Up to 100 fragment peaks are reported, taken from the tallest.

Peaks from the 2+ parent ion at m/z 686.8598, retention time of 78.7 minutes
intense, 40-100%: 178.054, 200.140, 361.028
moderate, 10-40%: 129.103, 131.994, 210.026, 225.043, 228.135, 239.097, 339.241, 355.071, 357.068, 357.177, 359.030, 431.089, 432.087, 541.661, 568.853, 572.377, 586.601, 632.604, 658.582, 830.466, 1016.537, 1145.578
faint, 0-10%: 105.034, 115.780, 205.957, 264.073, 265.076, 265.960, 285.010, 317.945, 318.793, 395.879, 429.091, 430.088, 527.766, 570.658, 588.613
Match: NLEWEEPIKSK
Estimated confidence: high, 90%
Modifications: none | Formula: C62H97N15O20 | Error: +1.2 ppm | Bond coverage: 4 of 10 | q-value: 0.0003 | Neutral mass: 1371.705 Da | Residues whose order the peaks leave open: N1-L2, P7-K11
Peak annotations:
* 572.377 = y5
* 830.466 = y7
* 1016.537 = y8
* 1145.578 = y9
* 228.135 = b2
* 357.177 = b3
* 129.103 = y1-18
* 200.140 = a2
* 339.241 = int(PIK)

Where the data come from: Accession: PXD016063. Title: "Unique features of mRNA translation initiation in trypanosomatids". Species in the dataset: Leishmania tarentolae and Trypanosoma cruzi strain CL Brener. The digestion used trypsin. The data come from Q Exactive.